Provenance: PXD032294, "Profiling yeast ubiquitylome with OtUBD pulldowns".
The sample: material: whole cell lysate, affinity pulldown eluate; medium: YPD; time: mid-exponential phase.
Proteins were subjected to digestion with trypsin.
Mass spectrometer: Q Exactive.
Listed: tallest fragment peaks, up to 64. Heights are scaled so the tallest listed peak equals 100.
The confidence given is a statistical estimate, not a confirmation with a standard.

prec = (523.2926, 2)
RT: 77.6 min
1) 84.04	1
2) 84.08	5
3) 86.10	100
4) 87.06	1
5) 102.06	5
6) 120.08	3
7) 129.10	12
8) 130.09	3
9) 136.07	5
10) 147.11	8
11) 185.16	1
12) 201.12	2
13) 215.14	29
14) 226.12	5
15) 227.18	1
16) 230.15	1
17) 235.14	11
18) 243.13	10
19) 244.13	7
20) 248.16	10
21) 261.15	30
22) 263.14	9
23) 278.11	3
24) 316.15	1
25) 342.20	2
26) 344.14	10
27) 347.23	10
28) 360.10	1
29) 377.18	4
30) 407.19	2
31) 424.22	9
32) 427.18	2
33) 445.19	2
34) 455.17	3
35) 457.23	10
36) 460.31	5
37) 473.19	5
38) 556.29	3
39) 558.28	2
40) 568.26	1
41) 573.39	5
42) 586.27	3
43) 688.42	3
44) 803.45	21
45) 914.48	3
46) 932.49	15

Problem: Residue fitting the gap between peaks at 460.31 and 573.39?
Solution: Between the peaks lies a gap of 113.08, matching leucine or isoleucine (L/I), for which the residue mass is 113.08.

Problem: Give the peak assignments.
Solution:
imm(E-H2O): 84.04
imm(K-NH3): 84.08
imm(L/I): 86.10
imm(E): 102.06
y1-H2O: 129.10
y1-NH3: 130.09
y1: 147.11
int. VT: 201.12
a2: 215.14
int. IL: 227.18
y2-H2O: 230.15
b2: 243.13
y2: 248.16
int. DIL: 342.20
int. DDI: 344.14
y3: 347.23
int. EDD: 360.10
a4: 445.19
b4-H2O: 455.17
int. DDIL: 457.23
y4: 460.31
b4: 473.19
a5: 558.28
b5-H2O: 568.26
y5: 573.39
b5: 586.27
y6: 688.42
y7: 803.45
y8-H2O: 914.48
y8: 932.49

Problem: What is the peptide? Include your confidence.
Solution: IEDDILVTK
How sure: 99%
Runners-up: none found

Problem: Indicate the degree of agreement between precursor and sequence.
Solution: Referenced to the computed m/z of 523.2924, the error is +0.3 ppm.

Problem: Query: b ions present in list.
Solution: b2, b4 and b5.

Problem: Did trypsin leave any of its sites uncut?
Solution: Count: 0.